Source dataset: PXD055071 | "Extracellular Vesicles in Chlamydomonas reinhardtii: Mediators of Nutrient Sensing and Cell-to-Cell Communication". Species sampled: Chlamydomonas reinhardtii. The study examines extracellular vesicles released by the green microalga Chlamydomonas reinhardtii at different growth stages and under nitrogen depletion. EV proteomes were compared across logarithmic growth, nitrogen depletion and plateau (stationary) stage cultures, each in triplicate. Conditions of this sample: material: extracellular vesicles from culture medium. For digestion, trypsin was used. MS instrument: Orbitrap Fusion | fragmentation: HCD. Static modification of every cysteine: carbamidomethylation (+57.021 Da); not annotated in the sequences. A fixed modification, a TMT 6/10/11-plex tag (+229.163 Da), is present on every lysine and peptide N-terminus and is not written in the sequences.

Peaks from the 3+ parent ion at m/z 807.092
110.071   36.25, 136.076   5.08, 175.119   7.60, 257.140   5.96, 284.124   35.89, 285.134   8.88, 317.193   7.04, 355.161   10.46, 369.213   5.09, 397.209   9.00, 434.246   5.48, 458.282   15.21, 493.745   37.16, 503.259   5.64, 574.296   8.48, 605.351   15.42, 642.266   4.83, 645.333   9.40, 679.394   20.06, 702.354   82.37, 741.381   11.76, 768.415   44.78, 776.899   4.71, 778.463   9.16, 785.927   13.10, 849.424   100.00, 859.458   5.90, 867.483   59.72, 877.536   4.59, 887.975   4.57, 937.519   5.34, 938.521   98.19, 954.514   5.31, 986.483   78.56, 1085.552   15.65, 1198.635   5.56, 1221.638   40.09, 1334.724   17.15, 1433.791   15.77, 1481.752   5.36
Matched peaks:
* 175.119 = y1 +R
* 317.193 = y3 +AA
* 503.259 = y5 +GE
* 574.296 = y6 +A
* 645.333 = y7 +A
* 702.354 = y8 +G
* 849.424 = y9 +F
* 986.483 = y10 +H
* 493.745 = y10(2+)
* 1085.552 = y11 +V
* 1198.635 = y12 +L
* 1481.752 = y15 +PAD
* 741.381 = y15(2+)
* 776.899 = y16(2+) +A
* 458.282 = b2 +LD
* 605.351 = b3 +F
* 768.415 = b4 +Y
* 867.483 = b5 +V
* 938.521 = b6 +A
* 1221.638 = b9 +PAD
* 1334.724 = b10 +L
* 1433.791 = b11 +V
* 785.927 = b12(2+) +H
* 859.458 = b13(2+) +F
* 887.975 = b14(2+) +G
* 257.140 = int(HF-28)
* 284.124 = int(PAD)
* 285.134 = int(HF)
* 355.161 = int(APAD)
* 397.209 = int(PADL)
* 110.071 = immonium H
* 136.076 = immonium Y
Peptide: LDFYVAPADLVHFGAAGEAAR, 0.99
Modifications: only the fixed ones
Elemental formula: C109[13C]4H168N27[15N]O31
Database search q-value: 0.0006
Source protein: PBP domain-containing protein (CHLRE_15g635067v5, A0A2K3CWD5)
Location: 628-648
Neutral mass: 2418.254 Da